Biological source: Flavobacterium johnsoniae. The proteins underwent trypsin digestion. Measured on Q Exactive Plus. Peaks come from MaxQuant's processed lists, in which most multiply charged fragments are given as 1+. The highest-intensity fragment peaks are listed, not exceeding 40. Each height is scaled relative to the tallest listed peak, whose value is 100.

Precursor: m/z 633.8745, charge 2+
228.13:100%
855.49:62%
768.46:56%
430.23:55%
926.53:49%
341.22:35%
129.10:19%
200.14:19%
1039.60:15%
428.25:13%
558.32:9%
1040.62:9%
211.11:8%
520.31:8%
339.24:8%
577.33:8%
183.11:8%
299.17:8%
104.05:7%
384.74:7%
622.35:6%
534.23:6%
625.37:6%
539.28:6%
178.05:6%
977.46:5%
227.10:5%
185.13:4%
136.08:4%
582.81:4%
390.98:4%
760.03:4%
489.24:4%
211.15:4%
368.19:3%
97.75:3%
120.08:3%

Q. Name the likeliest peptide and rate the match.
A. INLASPLKPGEK
ID confidence: very strong
Lower-ranked matches: none found

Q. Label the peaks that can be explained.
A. y1-H2O = 129.10, internal-LA = 185.13, a2 = 200.14, b2-NH3 = 211.11, internal-PL = 211.15, b2 = 228.13, internal-NLA = 299.17, internal-PLK = 339.24, b3 = 341.22, y7²⁺ = 384.74, y8²⁺ = 428.25, y4 = 430.23, y10²⁺ = 520.31, y5 = 558.32, y11²⁺ = 577.33, internal-PLKPGE = 622.35, y7 = 768.46, y8 = 855.49, y9 = 926.53, y10 = 1039.60

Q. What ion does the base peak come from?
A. At m/z 228.13: b2, corresponding to the first 2 residues (IN), charge 1+.

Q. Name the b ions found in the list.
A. b2 and b3.